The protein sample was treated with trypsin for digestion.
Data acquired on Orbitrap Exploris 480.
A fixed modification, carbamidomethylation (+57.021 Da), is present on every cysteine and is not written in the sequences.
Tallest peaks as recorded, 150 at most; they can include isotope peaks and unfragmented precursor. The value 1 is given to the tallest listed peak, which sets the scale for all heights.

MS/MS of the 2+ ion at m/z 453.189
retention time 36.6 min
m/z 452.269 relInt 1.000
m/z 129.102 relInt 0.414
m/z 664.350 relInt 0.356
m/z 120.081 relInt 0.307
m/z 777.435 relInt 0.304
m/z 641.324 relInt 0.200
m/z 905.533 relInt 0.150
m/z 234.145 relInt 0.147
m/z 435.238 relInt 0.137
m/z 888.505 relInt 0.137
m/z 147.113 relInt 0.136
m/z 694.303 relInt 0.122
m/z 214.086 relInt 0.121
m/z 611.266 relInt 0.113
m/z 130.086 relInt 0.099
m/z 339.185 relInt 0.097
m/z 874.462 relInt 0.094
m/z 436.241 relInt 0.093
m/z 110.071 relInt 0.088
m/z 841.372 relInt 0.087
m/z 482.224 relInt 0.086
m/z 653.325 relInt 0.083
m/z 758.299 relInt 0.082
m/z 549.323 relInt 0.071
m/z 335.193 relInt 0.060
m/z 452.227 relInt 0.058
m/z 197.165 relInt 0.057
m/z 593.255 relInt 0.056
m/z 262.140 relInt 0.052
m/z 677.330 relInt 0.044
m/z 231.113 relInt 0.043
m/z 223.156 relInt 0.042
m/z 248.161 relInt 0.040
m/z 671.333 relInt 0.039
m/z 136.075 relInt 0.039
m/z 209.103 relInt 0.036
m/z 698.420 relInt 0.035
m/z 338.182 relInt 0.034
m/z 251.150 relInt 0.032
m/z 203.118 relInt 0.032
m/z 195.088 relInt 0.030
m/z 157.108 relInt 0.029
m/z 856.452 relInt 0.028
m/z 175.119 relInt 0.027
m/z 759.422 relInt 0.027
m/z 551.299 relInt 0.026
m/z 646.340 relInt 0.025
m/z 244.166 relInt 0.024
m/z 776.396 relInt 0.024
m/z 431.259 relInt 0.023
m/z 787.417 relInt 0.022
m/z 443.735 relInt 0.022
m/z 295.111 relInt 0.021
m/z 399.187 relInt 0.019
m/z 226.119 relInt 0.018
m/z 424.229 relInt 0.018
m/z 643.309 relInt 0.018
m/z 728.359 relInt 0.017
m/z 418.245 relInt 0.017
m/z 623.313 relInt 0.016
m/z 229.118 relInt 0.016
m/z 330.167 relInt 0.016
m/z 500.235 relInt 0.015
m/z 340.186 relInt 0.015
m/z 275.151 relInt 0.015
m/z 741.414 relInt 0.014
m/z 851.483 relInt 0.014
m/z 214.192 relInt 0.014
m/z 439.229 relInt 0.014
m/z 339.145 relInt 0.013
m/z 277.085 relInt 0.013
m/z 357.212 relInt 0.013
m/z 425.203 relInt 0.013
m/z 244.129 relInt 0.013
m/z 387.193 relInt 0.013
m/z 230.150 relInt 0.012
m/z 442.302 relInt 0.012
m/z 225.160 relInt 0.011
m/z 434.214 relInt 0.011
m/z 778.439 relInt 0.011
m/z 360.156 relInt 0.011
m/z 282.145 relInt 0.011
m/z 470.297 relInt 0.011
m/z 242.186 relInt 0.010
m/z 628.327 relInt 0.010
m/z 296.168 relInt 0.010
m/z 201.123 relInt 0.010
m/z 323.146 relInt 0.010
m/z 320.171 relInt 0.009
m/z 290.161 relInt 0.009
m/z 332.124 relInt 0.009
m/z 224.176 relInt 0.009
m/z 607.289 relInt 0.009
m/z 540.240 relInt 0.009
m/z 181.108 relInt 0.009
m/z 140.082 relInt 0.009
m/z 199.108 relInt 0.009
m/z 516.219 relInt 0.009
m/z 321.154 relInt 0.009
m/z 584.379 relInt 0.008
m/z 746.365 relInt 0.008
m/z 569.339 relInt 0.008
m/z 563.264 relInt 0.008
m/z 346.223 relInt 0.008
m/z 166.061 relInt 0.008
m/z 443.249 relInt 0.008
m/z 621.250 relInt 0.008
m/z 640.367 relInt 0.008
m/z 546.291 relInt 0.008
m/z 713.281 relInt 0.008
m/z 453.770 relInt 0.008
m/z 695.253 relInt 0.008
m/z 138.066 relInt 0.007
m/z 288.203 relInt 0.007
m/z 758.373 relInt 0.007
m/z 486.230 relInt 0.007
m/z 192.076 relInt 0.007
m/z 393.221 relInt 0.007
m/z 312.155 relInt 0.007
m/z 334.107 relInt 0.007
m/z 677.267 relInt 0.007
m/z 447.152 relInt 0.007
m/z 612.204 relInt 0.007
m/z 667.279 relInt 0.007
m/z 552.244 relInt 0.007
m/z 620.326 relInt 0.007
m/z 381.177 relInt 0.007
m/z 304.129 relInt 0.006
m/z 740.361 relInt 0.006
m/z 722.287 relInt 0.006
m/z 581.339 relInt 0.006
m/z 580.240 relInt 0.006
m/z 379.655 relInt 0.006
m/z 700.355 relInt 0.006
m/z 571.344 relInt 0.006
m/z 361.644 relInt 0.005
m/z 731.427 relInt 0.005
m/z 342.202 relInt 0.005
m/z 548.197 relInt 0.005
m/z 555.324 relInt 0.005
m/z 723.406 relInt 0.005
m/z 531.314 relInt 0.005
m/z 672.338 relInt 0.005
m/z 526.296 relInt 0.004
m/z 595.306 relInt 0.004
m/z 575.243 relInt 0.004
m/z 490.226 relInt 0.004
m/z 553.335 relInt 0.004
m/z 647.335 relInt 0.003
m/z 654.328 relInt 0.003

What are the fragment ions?
- y1 +K, 147.11
- y2 +D, 262.14
- y3 +Y, 425.20
- y4 +G, 482.22
- y5 +E, 611.27
- y6 +M(ox), 758.30
- y6++, 379.66
- b2 +FM(ox), 295.11
- y1-H2O, 129.10
- y1-NH3, 130.09
- y2-H2O, 244.13
- y5-H2O, 593.26
- y6-CH4SO, 694.30
- b2-CH4SO, 231.11
- b3-CH4SO, 360.16
- b5-CH4SO, 580.24
- internal M(ox)EG, 334.11
- imm(F), 120.08
- imm(Y), 136.08

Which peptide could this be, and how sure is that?
FM(ox)EGYDK
Probability: 99%